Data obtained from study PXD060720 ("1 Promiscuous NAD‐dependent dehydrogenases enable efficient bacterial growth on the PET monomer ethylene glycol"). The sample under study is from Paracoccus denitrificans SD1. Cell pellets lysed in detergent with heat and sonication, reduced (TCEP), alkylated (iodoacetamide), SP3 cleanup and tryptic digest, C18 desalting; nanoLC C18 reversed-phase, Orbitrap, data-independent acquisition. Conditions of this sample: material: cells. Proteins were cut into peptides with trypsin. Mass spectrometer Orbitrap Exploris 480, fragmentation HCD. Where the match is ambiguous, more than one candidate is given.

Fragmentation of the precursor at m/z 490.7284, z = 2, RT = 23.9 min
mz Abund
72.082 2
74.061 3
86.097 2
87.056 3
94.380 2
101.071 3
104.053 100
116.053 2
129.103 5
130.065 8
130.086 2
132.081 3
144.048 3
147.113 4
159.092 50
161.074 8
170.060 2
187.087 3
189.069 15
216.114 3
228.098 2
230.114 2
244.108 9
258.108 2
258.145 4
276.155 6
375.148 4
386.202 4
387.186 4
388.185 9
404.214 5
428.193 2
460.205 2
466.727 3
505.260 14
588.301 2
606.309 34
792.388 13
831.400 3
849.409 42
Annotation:
- y1, 147.113
- y2, 276.155
- y3, 404.214
- y4, 505.260
- y5, 606.309
- y6, 792.388
- y7, 849.409
- b2, 189.069
- b3, 375.148
- y1-H2O, 129.103
- y1-NH3, 130.086
- y2-H2O, 258.145
- y3-H2O, 386.202
- y3-NH3, 387.186
- y5-H2O, 588.301
- y6-NH3++, 388.185
- y7-H2O, 831.400
- a2, 161.074
- int GW-CO, 216.114
- int TQ, 230.114
- int GW, 244.108
- int QE, 258.108
- int TTQE, 460.205
- imm(T), 74.061
- imm(Q), 101.071
- imm(M), 104.053
- imm(W), 159.092
Peptide candidates: {"MGWTTQEK": "99%"}
Monoisotopic mass: 979.4433 Da; Cleavages seen: 7 of 7; From protein: Malate dehydrogenase (mdh, A1AZH9); Residues: 200-207; Taxon: Paracoccus denitrificans; Measured neutral mass: 979.442 Da; Order not fixed by the main ion series: none